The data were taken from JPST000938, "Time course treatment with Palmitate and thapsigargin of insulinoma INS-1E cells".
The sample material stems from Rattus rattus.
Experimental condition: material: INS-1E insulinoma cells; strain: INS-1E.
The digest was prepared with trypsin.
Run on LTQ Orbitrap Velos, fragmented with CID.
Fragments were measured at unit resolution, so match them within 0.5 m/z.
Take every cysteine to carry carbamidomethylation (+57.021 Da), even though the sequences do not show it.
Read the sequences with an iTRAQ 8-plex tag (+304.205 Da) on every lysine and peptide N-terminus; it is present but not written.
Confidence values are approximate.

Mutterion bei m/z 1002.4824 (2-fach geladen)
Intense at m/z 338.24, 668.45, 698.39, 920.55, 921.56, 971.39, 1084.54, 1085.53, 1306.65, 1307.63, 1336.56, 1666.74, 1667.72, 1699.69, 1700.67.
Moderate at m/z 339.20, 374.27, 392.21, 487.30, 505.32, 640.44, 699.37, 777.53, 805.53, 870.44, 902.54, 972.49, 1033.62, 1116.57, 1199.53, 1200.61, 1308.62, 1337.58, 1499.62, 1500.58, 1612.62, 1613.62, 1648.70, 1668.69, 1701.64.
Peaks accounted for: [(338.24, "y2 +YR"), (698.39, "y6"), (870.44, "y8 +GD"), (971.39, "y9 +T"), (1084.54, "y10 +I"), (1199.53, "y11 +D"), (1336.56, "y12 +H"), (1499.62, "y13 +Y"), (1612.62, "y14 +L"), (392.21, "b1 +S"), (505.32, "b2 +L"), (668.45, "b3 +Y"), (805.53, "b4 +H"), (920.55, "b5 +D"), (1033.62, "b6 +I"), (1306.65, "b9 +TGD"), (1666.74, "b13"), (487.30, "b2-H2O"), (902.54, "b5-H2O"), (1116.57, "b7-H2O"), (640.44, "a3"), (777.53, "a4"), (699.37, "y6+i"), (921.56, "b5+i"), (972.49, "y9+i"), (1085.53, "y10+i"), (1200.61, "y11+i"), (1307.63, "b9+i"), (1337.58, "y12+i"), (1500.58, "y13+i"), (1613.62, "y14+i"), (1667.72, "b13+i")]
Putative peptide: SLYHDITGDTSGDYR
Assignment confidence: high
Other possibilities: -
Mods: only the fixed ones
Elemental formula: C79[13C]7H130N23[15N]O31
Monoisotopic mass: 2002.9539 Da
Mass error: -1.8 ppm
Explained intensity: 85%
Bonds covered: 9 of 14
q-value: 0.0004
Residues the ladder does not order: G8-D9, T10-D13, Y14-R15